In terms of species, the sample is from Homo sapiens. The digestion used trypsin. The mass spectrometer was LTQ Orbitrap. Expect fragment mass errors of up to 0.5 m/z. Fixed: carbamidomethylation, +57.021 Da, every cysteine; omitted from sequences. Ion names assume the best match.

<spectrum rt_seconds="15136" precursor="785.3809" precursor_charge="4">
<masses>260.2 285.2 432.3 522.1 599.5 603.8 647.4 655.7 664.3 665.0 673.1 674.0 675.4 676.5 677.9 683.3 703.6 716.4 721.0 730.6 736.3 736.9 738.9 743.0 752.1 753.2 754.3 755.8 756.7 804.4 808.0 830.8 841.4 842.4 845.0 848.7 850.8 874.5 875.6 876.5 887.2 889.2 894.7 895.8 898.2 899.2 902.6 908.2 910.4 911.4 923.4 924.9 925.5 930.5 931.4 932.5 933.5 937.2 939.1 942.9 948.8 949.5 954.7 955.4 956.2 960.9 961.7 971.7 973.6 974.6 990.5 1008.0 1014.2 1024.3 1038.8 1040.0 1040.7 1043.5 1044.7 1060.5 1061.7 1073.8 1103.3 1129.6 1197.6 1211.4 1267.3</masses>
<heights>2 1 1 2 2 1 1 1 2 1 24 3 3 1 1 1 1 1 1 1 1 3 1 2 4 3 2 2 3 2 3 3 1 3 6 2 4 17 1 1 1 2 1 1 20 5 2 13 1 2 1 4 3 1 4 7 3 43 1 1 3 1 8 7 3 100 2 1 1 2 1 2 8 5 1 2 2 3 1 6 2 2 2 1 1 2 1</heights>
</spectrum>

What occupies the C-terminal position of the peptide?
Arginine (R).

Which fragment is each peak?
675.4 y5, 932.5 y8, 1060.5 y9, 673.1 y11^2+, 830.8 y14^2+, 1024.3 y17^2+, 874.5 y22^3+, 908.2 y23^3+, 937.2 y24^3+, 960.9 y25^3+, 1014.2 y26^3+, 898.2 b16^2+, 1040.0 b18^2+, 1043.5 y9-NH3, 954.7 y25-H2O^3+, 676.5 y5 isotope, 933.5 y8 isotope, 1044.7 y9-NH3 isotope, 1061.7 y9 isotope

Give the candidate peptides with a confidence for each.
VCASTAQFQVHHILSDFHQGAEGWWAR [almost certain, 99%]

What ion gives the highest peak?
m/z 960.9 is y25^3+: the last 25 residues (ASTAQFQVHHILSDFHQGAEGWWAR), charge 3+.

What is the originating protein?
Laminin subunit gamma-3 (LAMC3, Q9Y6N6), residues 488 to 514.